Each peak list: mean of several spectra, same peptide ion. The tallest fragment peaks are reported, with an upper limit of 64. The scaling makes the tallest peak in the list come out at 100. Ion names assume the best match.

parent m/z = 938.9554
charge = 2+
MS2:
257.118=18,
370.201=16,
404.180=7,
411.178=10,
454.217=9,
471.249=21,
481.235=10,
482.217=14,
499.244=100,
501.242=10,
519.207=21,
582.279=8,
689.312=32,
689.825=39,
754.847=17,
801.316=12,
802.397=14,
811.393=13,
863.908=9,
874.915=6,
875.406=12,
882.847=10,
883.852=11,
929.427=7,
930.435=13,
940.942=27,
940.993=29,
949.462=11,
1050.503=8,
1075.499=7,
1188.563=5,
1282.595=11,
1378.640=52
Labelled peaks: 499.244 = b5, 1378.640 = y13, 689.825 = y13^2, 689.312 = y6, 519.207 = y4, 471.249 = a5, 257.118 = b3, 370.201 = b4, 802.397 = y7, 482.217 = b5-NH3, 930.435 = precursor-NH3^2, 949.462 = y8, 481.235 = b5-H2O, 1050.503 = y9, 1075.499 = b11, 404.180 = y3, 874.915 = y16^2, 1188.563 = b12
Candidate peptides: {"GAQLEPSGSTFLGLDDNR": "99%"}
Modifications: none
Elemental formula: C79H125N23O30
Calculated monoisotopic mass: 1875.8963 Da
Matched intensity: 67%
Bond coverage: 10 of 17
Stretches of unproven order: G1-A2, P6-S9, G13-L14, D16-R18

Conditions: The sample material stems from Zea mays. Acquired with CID fragmentation.